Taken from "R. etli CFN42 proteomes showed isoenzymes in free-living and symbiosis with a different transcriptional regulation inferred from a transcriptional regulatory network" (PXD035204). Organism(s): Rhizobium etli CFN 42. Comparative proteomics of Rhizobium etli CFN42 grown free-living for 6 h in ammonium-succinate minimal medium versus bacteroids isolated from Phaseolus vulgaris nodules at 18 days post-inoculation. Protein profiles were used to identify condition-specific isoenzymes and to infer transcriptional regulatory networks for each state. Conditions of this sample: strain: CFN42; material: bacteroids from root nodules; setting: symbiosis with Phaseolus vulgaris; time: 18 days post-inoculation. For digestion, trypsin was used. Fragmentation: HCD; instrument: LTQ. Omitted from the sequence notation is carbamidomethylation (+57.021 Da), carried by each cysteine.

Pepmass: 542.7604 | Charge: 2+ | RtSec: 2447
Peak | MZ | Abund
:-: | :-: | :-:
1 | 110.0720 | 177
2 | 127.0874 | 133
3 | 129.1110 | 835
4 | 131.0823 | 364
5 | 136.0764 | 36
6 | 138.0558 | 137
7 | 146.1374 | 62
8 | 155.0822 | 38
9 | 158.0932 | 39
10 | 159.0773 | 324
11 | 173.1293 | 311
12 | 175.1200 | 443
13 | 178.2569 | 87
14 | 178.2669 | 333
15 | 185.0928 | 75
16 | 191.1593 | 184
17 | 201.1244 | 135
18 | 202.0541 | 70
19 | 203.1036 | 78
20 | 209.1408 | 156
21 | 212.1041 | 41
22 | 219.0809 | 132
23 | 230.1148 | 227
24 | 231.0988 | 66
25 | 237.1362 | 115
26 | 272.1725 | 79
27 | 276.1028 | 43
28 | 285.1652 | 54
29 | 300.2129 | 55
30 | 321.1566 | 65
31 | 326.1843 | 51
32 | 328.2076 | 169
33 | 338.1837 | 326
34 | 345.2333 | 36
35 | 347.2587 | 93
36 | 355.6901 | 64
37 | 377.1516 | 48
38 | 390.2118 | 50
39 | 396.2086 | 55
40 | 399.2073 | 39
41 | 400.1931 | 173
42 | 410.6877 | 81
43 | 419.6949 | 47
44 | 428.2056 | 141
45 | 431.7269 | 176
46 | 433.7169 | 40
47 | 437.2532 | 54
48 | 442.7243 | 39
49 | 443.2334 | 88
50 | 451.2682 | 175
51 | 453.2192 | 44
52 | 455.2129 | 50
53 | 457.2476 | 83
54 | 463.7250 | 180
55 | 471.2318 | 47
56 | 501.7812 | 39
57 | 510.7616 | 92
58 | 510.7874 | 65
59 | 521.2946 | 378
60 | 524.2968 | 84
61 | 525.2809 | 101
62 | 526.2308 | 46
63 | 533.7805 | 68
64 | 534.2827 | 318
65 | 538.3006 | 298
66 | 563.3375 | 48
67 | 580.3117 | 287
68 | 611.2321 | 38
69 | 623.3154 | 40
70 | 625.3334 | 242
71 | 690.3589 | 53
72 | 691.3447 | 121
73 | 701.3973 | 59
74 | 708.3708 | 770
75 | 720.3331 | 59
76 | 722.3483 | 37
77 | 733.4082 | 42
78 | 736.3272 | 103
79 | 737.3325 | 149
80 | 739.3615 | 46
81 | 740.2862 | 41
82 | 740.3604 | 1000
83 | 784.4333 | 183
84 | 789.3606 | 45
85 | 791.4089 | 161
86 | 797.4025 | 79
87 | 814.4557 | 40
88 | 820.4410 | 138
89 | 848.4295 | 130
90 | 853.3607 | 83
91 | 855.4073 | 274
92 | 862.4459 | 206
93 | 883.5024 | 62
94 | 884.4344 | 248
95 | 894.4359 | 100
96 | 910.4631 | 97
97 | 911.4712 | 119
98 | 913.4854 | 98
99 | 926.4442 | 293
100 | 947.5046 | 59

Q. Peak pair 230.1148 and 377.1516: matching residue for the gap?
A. Observed 147.0368, residue mass 147.0354, matched to methionine (M) with oxidation.

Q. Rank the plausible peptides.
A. SAAM[Oxidation]QEIYR
Est. probability: 99%

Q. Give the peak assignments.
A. 175.1200 y1, 338.1837 y2, 451.2682 y3, 580.3117 y4, 708.3708 y5, 855.4073 y6, 428.2056 y6^2, 926.4442 y7, 463.7250 y7^2, 159.0773 b2, 230.1148 b3, 377.1516 b4, 158.0932 y1-NH3, 321.1566 y2-NH3, 690.3589 y5-H2O, 691.3447 y5-NH3, 791.4089 y6-CH4SO, 396.2086 y6-CH4SO^2, 419.6949 y6-NH3^2, 862.4459 y7-CH4SO, 431.7269 y7-CH4SO^2, 455.2129 y7-NH3^2, 212.1041 b3-H2O, 131.0823 a2, 510.7616 precursor-CH4SO^2, 136.0764 immonium Y

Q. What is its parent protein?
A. DNA-binding transcriptional regulator NtrC (ntrC, Q2K8V2), residues 142 to 150.

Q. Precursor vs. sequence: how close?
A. The theoretical value, m/z 542.7582, yields a relative error of +4.0 ppm.

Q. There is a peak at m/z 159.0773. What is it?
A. At m/z 159.0773: b2, corresponding to the first 2 residues (SA), charge 1+.